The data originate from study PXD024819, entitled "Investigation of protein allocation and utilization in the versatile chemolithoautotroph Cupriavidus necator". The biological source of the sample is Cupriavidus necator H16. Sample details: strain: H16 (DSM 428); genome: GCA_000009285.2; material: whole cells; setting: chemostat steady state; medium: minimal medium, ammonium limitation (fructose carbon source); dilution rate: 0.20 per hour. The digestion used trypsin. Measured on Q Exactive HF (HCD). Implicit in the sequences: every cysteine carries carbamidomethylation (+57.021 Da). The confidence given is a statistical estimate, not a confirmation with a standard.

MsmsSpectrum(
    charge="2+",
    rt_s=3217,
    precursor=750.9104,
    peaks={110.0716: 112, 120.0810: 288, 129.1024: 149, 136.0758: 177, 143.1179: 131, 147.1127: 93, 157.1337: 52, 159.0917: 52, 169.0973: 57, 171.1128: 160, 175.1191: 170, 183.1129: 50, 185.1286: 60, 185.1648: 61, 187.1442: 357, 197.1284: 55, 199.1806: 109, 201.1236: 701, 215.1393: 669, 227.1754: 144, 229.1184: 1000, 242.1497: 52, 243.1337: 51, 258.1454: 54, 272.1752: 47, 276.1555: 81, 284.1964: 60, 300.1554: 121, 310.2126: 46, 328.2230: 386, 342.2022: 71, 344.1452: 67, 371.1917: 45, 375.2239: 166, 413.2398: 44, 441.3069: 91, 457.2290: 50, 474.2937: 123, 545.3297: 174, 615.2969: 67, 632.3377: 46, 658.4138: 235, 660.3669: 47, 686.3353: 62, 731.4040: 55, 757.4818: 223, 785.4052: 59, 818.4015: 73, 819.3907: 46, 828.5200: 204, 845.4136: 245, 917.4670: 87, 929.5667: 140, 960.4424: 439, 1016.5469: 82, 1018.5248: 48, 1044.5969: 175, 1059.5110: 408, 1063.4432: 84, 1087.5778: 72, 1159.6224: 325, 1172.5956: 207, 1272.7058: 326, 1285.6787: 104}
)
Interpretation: VELDDTAVLAVVEK (99%)
Elemental formula: C66H113N15O24 | Theoretical neutral mass: 1499.8083 Da | Precursor error: -1.4 ppm | Explained intensity: 54% | Cleavages seen: 12 of 13 | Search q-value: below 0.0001 | Protein's organism: Cupriavidus necator | Order not shown by the fragments: V1-E2
Fragment annotation:
mz,ion
129.1024,y1-H2O
143.1179,int(AV-CO)
147.1127,y1
157.1337,int(LA-CO)
171.1128,int(AV)
185.1286,int(LA)
201.1236,a2
215.1393,int(EL-CO)
229.1184,b2
243.1337,int(EL)
258.1454,y2-H2O
276.1555,y2
284.1964,int(AVL)
342.2022,b3
344.1452,int(LDD)
375.2239,y3
457.2290,b4
474.2937,y4
545.3297,y5
658.4138,y6
757.4818,y7
828.5200,y8
929.5667,y9
1044.5969,y10
1159.6224,y11
1272.7058,y12